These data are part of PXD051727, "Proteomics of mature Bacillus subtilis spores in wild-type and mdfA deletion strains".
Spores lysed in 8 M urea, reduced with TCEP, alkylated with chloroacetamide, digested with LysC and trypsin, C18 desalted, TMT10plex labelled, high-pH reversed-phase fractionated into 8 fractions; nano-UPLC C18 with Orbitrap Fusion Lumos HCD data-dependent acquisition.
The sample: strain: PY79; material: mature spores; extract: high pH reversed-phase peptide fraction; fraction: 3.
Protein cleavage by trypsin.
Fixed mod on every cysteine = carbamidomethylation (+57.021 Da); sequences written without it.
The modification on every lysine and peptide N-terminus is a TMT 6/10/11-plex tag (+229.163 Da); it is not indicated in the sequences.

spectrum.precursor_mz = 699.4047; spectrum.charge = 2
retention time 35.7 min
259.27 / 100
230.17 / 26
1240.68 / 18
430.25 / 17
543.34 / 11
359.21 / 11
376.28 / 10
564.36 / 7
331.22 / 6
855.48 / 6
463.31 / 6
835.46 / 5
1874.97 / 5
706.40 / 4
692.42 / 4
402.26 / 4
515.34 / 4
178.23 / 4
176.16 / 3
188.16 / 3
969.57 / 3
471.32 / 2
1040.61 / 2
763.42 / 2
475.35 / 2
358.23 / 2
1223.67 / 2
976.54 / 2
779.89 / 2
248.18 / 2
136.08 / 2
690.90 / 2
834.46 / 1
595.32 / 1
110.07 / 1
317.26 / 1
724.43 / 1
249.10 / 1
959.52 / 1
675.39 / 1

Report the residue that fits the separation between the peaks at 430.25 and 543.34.
A residue mass of 113.08, that of leucine or isoleucine (L/I), matches the observed gap of 113.09.

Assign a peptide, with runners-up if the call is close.
EAIYQTSK
Match probability: 99%

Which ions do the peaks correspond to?
136.08 → immonium Y
230.17 → tag ion
331.22 → a(1)
359.21 → b(1)
376.28 → y(1)
402.26 → a(2)
430.25 → b(2)
463.31 → y(2)
515.34 → a(3)
543.34 → b(3)
564.36 → y(3)
675.39 → y(4)-NH3
692.42 → y(4)
706.40 → b(4)
834.46 → b(5)
855.48 → y(5)

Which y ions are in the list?
y1, y2, y3, y4 and y5.

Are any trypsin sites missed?
Zero.

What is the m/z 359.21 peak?
The m/z 359.21 peak is b(1), meaning the first residue (E), charge 1+.

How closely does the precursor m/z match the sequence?
Calculated m/z: 699.4057; error: -1.4 ppm.